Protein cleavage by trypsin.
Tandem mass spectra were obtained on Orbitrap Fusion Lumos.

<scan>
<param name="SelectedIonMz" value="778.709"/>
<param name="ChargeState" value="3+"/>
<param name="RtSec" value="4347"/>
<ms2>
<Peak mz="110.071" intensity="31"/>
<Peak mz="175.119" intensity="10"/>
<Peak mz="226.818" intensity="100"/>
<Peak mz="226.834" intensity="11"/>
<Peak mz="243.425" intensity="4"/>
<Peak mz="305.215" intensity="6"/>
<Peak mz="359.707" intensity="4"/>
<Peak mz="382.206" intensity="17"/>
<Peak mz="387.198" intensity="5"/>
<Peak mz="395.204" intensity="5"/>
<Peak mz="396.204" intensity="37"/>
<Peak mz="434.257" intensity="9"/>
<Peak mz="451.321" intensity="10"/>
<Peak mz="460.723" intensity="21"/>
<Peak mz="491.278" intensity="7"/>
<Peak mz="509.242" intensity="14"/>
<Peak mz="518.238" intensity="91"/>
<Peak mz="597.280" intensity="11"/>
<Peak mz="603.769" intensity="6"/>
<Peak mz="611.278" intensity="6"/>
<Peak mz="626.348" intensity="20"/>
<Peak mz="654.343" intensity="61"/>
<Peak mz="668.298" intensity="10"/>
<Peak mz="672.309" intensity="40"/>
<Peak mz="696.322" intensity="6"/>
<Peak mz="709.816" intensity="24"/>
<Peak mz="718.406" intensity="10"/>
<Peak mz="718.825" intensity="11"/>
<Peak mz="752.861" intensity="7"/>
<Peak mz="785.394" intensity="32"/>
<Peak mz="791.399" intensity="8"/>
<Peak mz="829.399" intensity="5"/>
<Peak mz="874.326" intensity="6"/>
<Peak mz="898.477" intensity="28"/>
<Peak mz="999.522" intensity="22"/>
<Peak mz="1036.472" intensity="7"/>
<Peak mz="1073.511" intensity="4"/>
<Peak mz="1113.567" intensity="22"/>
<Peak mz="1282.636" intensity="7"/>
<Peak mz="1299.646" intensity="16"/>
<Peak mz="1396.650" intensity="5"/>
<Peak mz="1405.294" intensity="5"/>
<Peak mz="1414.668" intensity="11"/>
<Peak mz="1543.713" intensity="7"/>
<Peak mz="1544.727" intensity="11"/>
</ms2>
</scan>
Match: (+304.21)-EGYHQ(+0.98)DWNTLIYNYGR
Confidence in the match: very strong, 99%
Modified residues: a TMTpro tag on the N-terminus and deamidation on Q5; Chemical formula: C100[13C]7H149N25[15N]2O32; Theoretical neutral mass: 2333.1038 Da; Share of listed intensity explained: 72%; Bonds covered: 14 of 15; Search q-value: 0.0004
What each peak is: 110.071 (imm(H)); 175.119 (y(1)); 305.215 (whole tag); 387.198 (b(4)-18^2); 395.204 (y(3)); 396.204 (b(4)^2); 434.257 (b(1)); 460.723 (b(5)^2); 491.278 (b(2)); 509.242 (y(4)); 518.238 (b(6)^2); 611.278 (b(7)^2); 626.348 (a(3)); 654.343 (b(3)); 668.298 (b(8)^2); 672.309 (y(5)); 709.816 (b(9)-18^2); 718.825 (b(9)^2); 785.394 (y(6)); 791.399 (b(4)); 898.477 (y(7)); 999.522 (y(8)); 1113.567 (y(9)); 1299.646 (y(10)); 1414.668 (y(11)); 1543.713 (y(12)); 1544.727 (y(12) M+1)